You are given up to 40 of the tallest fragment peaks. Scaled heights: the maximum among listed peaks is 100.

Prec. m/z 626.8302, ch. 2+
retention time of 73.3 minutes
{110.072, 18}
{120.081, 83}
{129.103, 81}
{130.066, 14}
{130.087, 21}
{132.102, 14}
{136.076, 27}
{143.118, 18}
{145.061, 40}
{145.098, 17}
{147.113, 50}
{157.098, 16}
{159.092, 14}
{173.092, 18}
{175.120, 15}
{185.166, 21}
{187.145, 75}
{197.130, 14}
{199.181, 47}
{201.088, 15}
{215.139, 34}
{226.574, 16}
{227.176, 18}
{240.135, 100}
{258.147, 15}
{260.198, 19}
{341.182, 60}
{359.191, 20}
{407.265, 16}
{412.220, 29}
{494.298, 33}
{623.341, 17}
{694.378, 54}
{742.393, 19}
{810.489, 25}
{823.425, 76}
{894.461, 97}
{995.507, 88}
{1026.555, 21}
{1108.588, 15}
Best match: [Carbamyl]-TLTAEAESFLK (0.90)
Mods: carbamylation on the N-terminus | Elemental formula: C55H89N13O20 | Cleavages seen: 10 of 10 | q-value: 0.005 | Protein: ATP synthase subunit alpha, chloroplastic (atpA, P56757) | Neutral mass: 1251.646 Da | Order not fixed by the main ion series: none
Peak assignments:
mz,ion
240.135,b_2-H2O+
894.461,y_8+
995.507,y_9+
120.081,imm. F
129.103,y_1-H2O+
823.425,y_7+
187.145,internal LT-CO
341.182,b_3-H2O+
694.378,y_6+
147.113,y_1+
145.061,b_1+
215.139,internal LT
494.298,y_4+
412.220,y_7++
130.087,y_1-NH3+
359.191,b_3+
260.198,y_2+
173.092,internal TA
145.098,internal TA-CO
623.341,y_5+
407.265,y_3+
1108.588,y_10+
258.147,b_2+
201.088,internal AE
197.130,internal LT-H2O

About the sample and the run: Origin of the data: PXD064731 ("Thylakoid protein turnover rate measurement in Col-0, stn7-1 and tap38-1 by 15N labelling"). The sample analysed here came from Arabidopsis thaliana. Experimental condition: strain: Col-0; genotype: wild type; treatment: 15N metabolic labelling. Digestion: trypsin. The instrument in this experiment was Orbitrap Exploris 240; ions were fragmented by HCD.